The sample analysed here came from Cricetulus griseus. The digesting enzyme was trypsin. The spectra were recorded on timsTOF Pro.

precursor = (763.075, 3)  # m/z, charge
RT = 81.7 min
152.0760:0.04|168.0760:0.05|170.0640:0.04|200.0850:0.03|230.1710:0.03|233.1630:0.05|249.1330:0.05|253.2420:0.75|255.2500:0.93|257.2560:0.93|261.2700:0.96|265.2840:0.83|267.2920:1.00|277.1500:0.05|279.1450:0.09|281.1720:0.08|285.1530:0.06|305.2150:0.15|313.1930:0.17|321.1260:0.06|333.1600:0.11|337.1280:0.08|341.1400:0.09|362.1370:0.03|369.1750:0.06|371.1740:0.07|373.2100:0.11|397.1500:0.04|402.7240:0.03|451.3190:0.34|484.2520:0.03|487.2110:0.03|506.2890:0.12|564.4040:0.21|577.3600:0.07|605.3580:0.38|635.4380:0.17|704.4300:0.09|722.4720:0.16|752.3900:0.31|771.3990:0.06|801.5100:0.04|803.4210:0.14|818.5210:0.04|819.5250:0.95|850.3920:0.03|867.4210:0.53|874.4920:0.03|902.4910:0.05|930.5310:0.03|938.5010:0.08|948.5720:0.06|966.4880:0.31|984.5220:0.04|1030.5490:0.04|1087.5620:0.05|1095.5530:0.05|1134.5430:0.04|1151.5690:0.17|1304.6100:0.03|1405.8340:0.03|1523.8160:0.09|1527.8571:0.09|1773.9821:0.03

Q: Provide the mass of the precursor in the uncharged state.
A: 2286.203 Da; that is (m/z − 1.00728) times 3.

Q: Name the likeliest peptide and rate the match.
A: (tmtpro)-SNVM(ox)DVQGSTEPSAIK(tmtpro)
Assignment confidence: 99%

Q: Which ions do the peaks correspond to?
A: internal VQG (285.15); intact tag (305.22); internal VM(ox)D (362.14); y(1) (451.32); b(2) (506.29); y(2) (564.40); a(3) (577.36); b(3) (605.36); y(3) (635.44); y(4) (722.47); b(4) (752.39); y(5)-H2O (801.51); b(5)-CH4SO (803.42); y(5) (819.53); b(5)-NH3 (850.39); b(5) (867.42); b(6)-CH4SO (902.49); y(6) (948.57); b(6) (966.49); b(7)-CH4SO (1030.55); b(8)-NH3 (1134.54); b(8) (1151.57)

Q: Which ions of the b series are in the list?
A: b2, b3, b4, b5, b6 and b8.

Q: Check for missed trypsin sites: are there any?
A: Missed cleavages: none.